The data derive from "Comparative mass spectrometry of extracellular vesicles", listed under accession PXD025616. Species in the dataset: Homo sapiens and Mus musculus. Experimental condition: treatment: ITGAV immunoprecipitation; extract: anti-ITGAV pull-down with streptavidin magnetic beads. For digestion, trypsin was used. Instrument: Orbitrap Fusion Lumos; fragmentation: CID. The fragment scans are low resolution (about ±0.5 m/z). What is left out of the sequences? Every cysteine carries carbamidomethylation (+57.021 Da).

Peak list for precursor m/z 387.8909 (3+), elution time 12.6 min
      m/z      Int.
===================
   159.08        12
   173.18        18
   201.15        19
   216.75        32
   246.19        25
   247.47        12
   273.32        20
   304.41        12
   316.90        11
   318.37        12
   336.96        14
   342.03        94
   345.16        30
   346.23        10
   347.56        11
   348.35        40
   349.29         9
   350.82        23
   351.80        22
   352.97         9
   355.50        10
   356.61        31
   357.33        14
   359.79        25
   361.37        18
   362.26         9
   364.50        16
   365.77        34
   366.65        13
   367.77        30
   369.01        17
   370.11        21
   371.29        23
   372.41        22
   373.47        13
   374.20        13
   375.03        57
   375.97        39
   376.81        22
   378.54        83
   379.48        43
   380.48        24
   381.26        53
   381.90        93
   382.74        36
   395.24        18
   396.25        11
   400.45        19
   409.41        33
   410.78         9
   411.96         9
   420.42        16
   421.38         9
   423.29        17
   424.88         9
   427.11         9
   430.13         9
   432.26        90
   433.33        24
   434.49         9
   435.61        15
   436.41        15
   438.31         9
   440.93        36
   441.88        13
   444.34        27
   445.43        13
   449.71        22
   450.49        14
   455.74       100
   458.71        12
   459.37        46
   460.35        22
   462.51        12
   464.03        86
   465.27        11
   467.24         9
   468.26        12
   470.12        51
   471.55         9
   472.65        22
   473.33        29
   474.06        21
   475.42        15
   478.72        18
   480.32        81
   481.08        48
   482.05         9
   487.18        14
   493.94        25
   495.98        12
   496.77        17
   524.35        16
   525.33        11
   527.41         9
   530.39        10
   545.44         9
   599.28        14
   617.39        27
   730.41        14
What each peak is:
- 216.75: b4²⁺
- 273.32: b5²⁺ or y7³⁺
- 316.90: b6²⁺
- 345.16: b3
- 365.77: y6²⁺
- 381.90: precursor-H2O³⁺
- 409.41: y7²⁺
- 432.26: b4
- 433.33: b4 M+1
- 530.39: y4
- 545.44: b5
- 617.39: y5
- 730.41: y6
Best match: KTDSLSINKR
Estimated confidence: probable
Formula: C48H88N16O17; Calculated mass: 1160.6513 Da; Share of listed intensity explained: 17%; Bond coverage: 4 of 9; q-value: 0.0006; Observed mass: 1160.651 Da; Order not fixed by the main ion series: K1-D3, I7-R10